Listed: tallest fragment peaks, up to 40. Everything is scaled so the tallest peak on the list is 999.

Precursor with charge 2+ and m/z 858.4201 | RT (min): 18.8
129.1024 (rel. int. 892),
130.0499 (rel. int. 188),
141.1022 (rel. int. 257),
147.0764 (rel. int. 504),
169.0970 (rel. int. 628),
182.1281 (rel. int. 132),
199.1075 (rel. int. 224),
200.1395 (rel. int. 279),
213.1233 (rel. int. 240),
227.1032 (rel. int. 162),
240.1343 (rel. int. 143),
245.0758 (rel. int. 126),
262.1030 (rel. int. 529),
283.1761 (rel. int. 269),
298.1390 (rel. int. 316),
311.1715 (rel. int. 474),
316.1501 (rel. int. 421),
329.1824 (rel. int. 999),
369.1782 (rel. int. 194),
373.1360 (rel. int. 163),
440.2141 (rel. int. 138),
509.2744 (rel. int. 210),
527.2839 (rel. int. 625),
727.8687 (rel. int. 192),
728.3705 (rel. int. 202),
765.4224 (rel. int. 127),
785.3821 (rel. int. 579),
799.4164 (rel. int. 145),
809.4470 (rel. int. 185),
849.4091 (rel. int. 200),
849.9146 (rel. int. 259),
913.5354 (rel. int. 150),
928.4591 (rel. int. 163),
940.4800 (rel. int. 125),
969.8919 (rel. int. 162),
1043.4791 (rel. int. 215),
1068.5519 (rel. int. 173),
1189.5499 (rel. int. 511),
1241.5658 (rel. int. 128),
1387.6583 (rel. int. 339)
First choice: KAEPTPGKMQGSLEDQ
Confidence: confident
Other possibilities: nothing close
Elemental formula: C71H118N20O27S; Monoisotopic mass: 1714.8196 Da; Precursor error: +3.5 ppm; Intensity explained: 66%; Bonds covered: 7 of 15
Explained peaks: 130.0499 [y1-NH3] | 147.0764 [y1] | 182.1281 [b2-H2O] | 199.1075 [int(PT)] | 200.1395 [b2] | 227.1032 [int(EP)] | 245.0758 [y2-NH3] | 262.1030 [y2] | 283.1761 [int(PGK)] | 298.1390 [int(AEP)] | 311.1715 [b3-H2O] | 329.1824 [b3] | 373.1360 [y3-H2O] | 509.2744 [b5-H2O] | 527.2839 [b5] | 727.8687 [b14++] | 728.3705 [b14++ isotope] | 785.3821 [b15++] | 809.4470 [b8] | 849.4091 [p-H2O++] | 849.9146 [p-H2O++ isotope] | 1068.5519 [b10] | 1189.5499 [y11] | 1387.6583 [y13]

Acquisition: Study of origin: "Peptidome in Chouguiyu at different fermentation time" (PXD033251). Sample source (organism): Siniperca chuatsi. Fish homogenised in 0.01 M HCl, ethanol precipitation of protein, desalting, lyophilisation, Oasis HLB and MCX cleanup; Easy-nLC 1200 C18 90 min gradient, Q Exactive HF-X positive mode, m/z 350-1500, data-dependent top-20 MS/MS. Sample details: material: fermented fish (Chouguiyu); treatment: spontaneous fermentation; time: 8 days fermentation; extract: peptide extract (0.01 M HCl, ethanol deproteinised). Protease: none. These are HCD spectra.